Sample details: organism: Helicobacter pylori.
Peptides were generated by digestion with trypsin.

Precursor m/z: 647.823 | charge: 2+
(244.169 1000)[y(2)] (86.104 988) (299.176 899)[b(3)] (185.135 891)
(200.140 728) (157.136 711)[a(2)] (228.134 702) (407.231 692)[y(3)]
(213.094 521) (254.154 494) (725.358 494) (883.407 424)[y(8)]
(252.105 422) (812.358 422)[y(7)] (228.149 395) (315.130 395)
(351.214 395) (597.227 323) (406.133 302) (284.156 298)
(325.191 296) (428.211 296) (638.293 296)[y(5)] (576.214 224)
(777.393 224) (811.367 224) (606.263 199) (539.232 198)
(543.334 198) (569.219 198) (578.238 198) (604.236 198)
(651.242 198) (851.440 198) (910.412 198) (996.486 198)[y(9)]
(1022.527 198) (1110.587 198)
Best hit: AINLASSC[+57.0215]AYPK (0.99)
Modified residues: carbamidomethylation on C8; Bonds covered: 6 of 11; Observed mass: 1293.631 Da